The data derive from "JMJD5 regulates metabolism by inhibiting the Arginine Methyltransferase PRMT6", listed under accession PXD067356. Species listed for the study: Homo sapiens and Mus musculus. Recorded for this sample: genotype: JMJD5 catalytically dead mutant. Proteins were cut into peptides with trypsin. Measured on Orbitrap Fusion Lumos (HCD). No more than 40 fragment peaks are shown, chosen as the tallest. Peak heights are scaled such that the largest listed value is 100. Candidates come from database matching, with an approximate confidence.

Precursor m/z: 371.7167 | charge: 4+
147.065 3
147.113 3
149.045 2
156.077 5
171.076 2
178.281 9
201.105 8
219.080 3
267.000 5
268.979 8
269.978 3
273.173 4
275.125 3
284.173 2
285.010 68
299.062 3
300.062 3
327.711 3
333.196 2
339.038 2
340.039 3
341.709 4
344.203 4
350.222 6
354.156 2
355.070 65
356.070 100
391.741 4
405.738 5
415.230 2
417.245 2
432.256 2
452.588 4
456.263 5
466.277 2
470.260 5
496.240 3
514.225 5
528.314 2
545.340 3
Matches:
* RRLQQQELREK, fairly confident
PTMs: none; Formula: C61H110N24O19; Backbone bonds with an ion: 5 of 10; Neutral mass: 1482.838 Da; Order not shown by the fragments: R1-Q5, R9-E10
Marked peaks: 147.113 (y1+), 273.173 (y4++), 333.196 (b5-NH3++), 341.709 (b5++), 405.738 (b6++), 415.230 (y3-NH3+), 432.256 (y3+), 470.260 (b7++), 528.314 (y4-NH3+), 545.340 (y4+)